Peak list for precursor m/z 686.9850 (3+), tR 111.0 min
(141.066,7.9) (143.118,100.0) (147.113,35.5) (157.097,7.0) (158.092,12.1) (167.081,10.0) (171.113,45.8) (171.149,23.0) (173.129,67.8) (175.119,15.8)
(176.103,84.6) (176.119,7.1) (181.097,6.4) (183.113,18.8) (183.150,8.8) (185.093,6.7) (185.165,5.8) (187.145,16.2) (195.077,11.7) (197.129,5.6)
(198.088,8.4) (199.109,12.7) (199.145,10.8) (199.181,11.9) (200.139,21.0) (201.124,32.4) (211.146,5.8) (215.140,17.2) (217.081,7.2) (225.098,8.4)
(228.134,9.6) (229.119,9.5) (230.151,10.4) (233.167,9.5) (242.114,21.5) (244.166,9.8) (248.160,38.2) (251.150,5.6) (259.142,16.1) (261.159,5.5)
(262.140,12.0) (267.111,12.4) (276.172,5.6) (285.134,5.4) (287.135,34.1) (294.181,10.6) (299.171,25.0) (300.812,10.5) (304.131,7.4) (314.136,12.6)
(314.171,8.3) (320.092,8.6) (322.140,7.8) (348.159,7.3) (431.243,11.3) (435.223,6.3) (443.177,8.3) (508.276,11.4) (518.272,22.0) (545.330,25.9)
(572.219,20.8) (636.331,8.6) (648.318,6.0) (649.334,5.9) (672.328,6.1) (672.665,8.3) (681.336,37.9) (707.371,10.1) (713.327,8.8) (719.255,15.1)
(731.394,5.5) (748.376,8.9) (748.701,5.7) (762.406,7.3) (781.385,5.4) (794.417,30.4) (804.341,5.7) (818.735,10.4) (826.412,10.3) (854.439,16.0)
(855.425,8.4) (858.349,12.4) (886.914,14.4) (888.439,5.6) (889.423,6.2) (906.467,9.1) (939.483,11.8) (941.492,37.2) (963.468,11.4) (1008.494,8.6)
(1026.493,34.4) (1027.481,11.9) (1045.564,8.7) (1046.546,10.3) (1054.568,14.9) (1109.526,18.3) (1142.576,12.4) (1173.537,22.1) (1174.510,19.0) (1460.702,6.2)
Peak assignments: 147.113 [y1], 294.181 [y2], 431.243 [y3], 518.272 [y4], 681.336 [y5], 794.417 [y6], 941.492 [y7], 1054.568 [y8], 886.914 [y14 2+], 287.135 [b2], 858.349 [b7], 276.172 [y2-H2O], 259.142 [a2]
Matches:
1) [+57.0215]-TQPTDEEM[+15.9949]LFIYSHFK | 75%
2) something else | 25%
Precursor neutral mass: 2057.933 Da

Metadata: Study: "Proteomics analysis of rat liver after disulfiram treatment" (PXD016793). The sample was prepared from Rattus norvegicus. The sample: strain: Sprague-Dawley; material: liver; treatment: none (standard diet alone); dose: 0 mg/kg body weight; medium: standard diet; time: 12 weeks. The peptides come from proteins digested with trypsin. How were the spectra acquired? On Q Exactive, using HCD.